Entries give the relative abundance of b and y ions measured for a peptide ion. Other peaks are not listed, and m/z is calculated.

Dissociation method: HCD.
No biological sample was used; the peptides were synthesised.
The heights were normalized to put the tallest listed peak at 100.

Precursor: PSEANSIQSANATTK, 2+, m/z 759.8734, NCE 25
> 147.113 7.9 y1
> 185.092 22.7 b2
> 248.160 17.8 y2
> 314.135 31.3 b3
> 349.208 18.5 y3
> 385.172 44.6 b4
> 420.245 15.3 y4
> 499.215 30.6 b5
> 534.288 21.7 y5
> 567.791 2.7 y11^2
> 586.247 18.1 b6
> 605.325 16.4 y6
> 667.831 6.4 y13^2
> 692.357 58.8 y7
> 699.331 20.1 b7
> 711.347 8.3 y14^2
> 820.416 100.0 y8
> 827.389 15.8 b8
> 914.421 4.6 b9
> 933.500 41.5 y9
> 985.458 4.5 b10
> 1020.532 46.3 y10
> 1099.501 4.5 b11
> 1134.575 46.7 y11
> 1170.539 6.3 b12
> 1205.612 29.3 y12
> 1271.586 4.0 b13
> 1334.655 16.9 y13
> 1372.634 1.6 b14
> 1421.687 11.9 y14

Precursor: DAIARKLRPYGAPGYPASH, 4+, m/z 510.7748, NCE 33
> 156.077 59.5 y1
> 187.071 3.4 b2
> 206.103 57.1 y4^2
> 243.109 32.9 y2
> 287.635 2.2 y5^2
> 300.155 0.9 b3
> 314.146 16.3 y3
> 364.672 15.8 y7^2
> 371.193 0.4 b4
> 411.199 74.6 y4
> 414.575 0.5 b11^3
> 438.254 1.6 b12^3
> 462.791 1.6 b8^2
> 470.605 0.4 b13^3
> 489.612 1.8 b14^3
> 527.294 0.6 b5
> 574.262 3.0 y5
> 580.981 1.5 y16^3
> 592.849 0.6 b10^2
> 618.676 2.7 y17^3
> 621.359 8.2 b11^2
> 631.283 5.1 y6
> 656.878 44.4 b12^2
> 705.404 0.6 b13^2
> 728.336 1.6 y7
> 733.915 100.0 b14^2
> 815.447 11.5 b15^2

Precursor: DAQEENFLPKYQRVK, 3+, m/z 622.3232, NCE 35
> 147.113 4.0 y1
> 187.071 26.1 b2
> 246.181 1.2 y2
> 315.130 8.4 b3
> 347.206 1.6 y5^2
> 402.282 3.5 y3
> 411.253 4.0 y6^2
> 444.173 2.4 b4
> 459.780 41.9 y7^2
> 516.322 10.8 y8^2
> 530.341 7.5 y4
> 589.856 6.5 y9^2
> 646.877 13.2 y10^2
> 693.404 21.4 y5
> 711.399 17.8 y11^2
> 775.920 28.8 y12^2
> 821.499 8.4 y6
> 834.326 0.9 b7
> 839.949 8.5 y13^2
> 918.552 100.0 y7
> 1031.636 12.3 y8
> 1178.704 2.5 y9
> 1292.747 1.7 y10

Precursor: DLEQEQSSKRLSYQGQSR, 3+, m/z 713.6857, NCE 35
> 175.119 76.2 y1
> 229.118 58.1 b2
> 262.151 5.4 y2
> 358.161 18.2 b3
> 390.210 8.1 y3
> 447.231 14.0 y4
> 486.219 6.0 b4
> 547.789 12.5 y9^2
> 575.290 12.8 y5
> 601.294 11.3 b10^2
> 611.836 8.4 y10^2
> 655.352 23.5 y11^2
> 698.868 65.2 y12^2
> 738.353 9.9 y6
> 762.898 81.7 y13^2
> 825.385 14.0 y7
> 827.419 100.0 y14^2
> 875.424 9.4 b15^2
> 891.448 85.3 y15^2
> 938.469 25.2 y8
> 939.453 17.3 b16^2
> 955.969 60.8 y16^2

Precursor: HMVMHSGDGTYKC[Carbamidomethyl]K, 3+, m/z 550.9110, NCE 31
> 147.113 29.6 y1
> 269.107 75.0 b2
> 307.143 79.2 y2
> 318.641 100.0 b5^2
> 362.157 62.6 b6^2
> 368.175 32.7 b3
> 378.689 17.8 y6^2
> 390.668 15.5 b7^2
> 435.238 20.7 y3
> 448.181 65.1 b8^2
> 464.713 7.2 y8^2
> 476.692 12.5 b9^2
> 499.216 81.8 b4
> 508.229 53.1 y9^2
> 527.216 20.1 b10^2
> 576.759 33.3 y10^2
> 598.302 17.5 y4
> 608.747 7.2 b11^2
> 636.274 14.7 b5
> 642.279 19.1 y11^2
> 672.795 23.1 b12^2
> 691.813 62.1 y12^2
> 699.349 11.1 y5
> 752.810 18.5 b13^2
> 756.371 43.9 y6
> 757.333 86.9 y13^2
> 871.398 14.0 y7
> 895.355 6.7 b8
> 928.419 52.4 y8
> 1015.451 61.5 y9
> 1152.510 8.2 y10
> 1216.487 6.7 b11

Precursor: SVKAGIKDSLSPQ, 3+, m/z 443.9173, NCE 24
> 147.076 23.4 y1
> 187.108 14.7 b2
> 244.129 100.0 y2
> 315.203 2.6 b3
> 331.161 7.7 y3
> 386.240 5.9 b4
> 400.237 1.4 b8^2
> 443.261 3.8 b5
> 443.753 5.6 b9^2
> 444.245 6.7 y4
> 500.295 7.2 b10^2
> 531.277 10.5 y5
> 543.811 42.2 b11^2
> 556.345 11.7 b6
> 572.322 2.2 y11^2
> 592.338 7.0 b12^2
> 684.440 1.2 b7
> 774.399 0.5 y7
> 799.467 1.3 b8
> 886.499 2.1 b9
> 999.583 0.9 b10
> 1086.615 1.1 b11

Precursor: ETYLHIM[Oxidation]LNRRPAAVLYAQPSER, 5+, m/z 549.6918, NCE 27
> 175.119 3.9 y1
> 231.098 1.0 b2
> 244.627 21.5 y4^2
> 304.162 2.0 y2
> 308.656 0.7 y5^2
> 391.194 9.3 y3
> 394.161 0.5 b3
> 488.246 100.0 y4
> 537.952 0.8 b13^3
> 594.654 3.8 b15^3
> 616.305 4.6 y5
> 632.349 16.9 b16^3
> 686.703 8.6 b17^3
> 701.049 0.7 y18^3
> 710.382 7.5 b18^3
> 850.405 0.8 y7
> 891.478 5.0 b15^2
> 948.020 16.8 b16^2
> 1029.551 6.3 b17^2
> 1065.070 1.5 b18^2

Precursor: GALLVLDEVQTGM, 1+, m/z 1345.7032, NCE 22
> 242.150 0.8 b3
> 308.127 0.6 y3
> 355.234 5.2 b4
> 436.186 4.5 y4
> 454.302 17.2 b5
> 535.254 1.8 y5
> 567.386 14.7 b6
> 664.297 3.5 y6
> 682.413 12.5 b7
> 779.324 5.2 y7
> 811.456 49.2 b8
> 892.408 8.3 y8
> 910.524 100.0 b9
> 991.477 4.7 y9
> 1038.583 36.6 b10
> 1104.561 2.7 y10
> 1139.631 64.0 b11
> 1196.652 13.1 b12
> 1217.645 1.5 y11

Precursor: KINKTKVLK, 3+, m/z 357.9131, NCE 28
> 147.113 100.0 y1
> 242.186 27.5 b2
> 260.197 32.8 y2
> 415.777 49.2 y7^2
> 463.313 43.7 b8^2
> 472.319 83.4 y8^2
> 487.360 41.5 y4
> 588.408 36.6 y5
> 830.546 29.7 y7

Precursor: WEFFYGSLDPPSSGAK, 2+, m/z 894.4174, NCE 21
> 147.113 1.6 y1
> 218.150 0.6 y2
> 275.171 3.2 y3
> 316.129 24.7 b2
> 362.203 3.7 y4
> 463.198 19.5 b3
> 546.288 2.9 y6
> 589.788 1.9 y12^2
> 610.266 13.6 b4
> 643.341 100.0 y7
> 736.856 20.5 y14^2
> 758.368 29.4 y8
> 773.329 19.5 b5
> 801.378 1.8 y15^2
> 830.351 8.6 b6
> 871.452 12.1 y9
> 917.383 4.0 b7
> 958.484 13.7 y10
> 1015.505 51.0 y11
> 1030.467 8.9 b8
> 1145.494 43.5 b9
> 1178.569 27.0 y12
> 1325.637 12.3 y13
> 1426.631 0.7 b12
> 1472.706 9.5 y14

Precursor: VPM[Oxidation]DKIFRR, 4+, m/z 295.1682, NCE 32
> 175.119 66.2 y1
> 197.128 0.8 b2
> 239.648 5.9 y3^2
> 296.190 11.5 y4^2
> 331.220 2.9 y2
> 360.237 100.0 y5^2
> 417.751 41.4 y6^2
> 424.223 1.9 b7^2
> 478.288 13.3 y3
> 491.269 5.4 y7^2
> 591.373 8.8 y4
> 719.468 1.5 y5

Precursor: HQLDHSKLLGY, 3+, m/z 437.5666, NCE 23
> 182.081 77.2 y1
> 239.103 56.2 y2
> 266.125 14.4 b2
> 316.151 47.1 b5^2
> 352.187 4.1 y3
> 359.667 11.6 b6^2
> 379.209 3.4 b3
> 409.232 28.3 y7^2
> 423.714 22.0 b7^2
> 466.745 6.1 y8^2
> 480.257 38.6 b8^2
> 494.236 34.9 b4
> 523.287 17.8 y9^2
> 536.799 65.0 b9^2
> 565.309 100.0 b10^2
> 587.317 30.7 y10^2
> 593.366 9.3 y5
> 631.295 5.5 b5
> 680.398 41.7 y6
> 817.457 3.2 y7

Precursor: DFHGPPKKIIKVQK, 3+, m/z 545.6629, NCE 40
> 147.113 74.6 y1
> 263.103 3.6 b2
> 275.171 45.4 y2
> 277.622 6.2 b5^2
> 308.213 3.0 y5^2
> 364.755 6.6 y6^2
> 374.240 73.5 y3
> 390.195 3.0 b7^2
> 400.162 100.0 b3
> 428.803 12.2 y7^2
> 454.243 9.9 b8^2
> 457.183 46.1 b4
> 492.850 3.7 y8^2
> 502.335 58.3 y4
> 510.785 8.6 b9^2
> 541.376 11.2 y9^2
> 554.236 17.3 b5
> 567.327 3.3 b10^2
> 589.903 22.3 y10^2
> 615.419 61.9 y5
> 618.414 27.0 y11^2
> 651.289 5.5 b6
> 686.943 5.9 y12^2
> 728.503 50.4 y6
> 779.383 10.6 b7
> 856.598 23.4 y7
> 907.478 6.6 b8
> 984.693 4.1 y8
> 1081.746 14.9 y9
> 1133.647 2.5 b10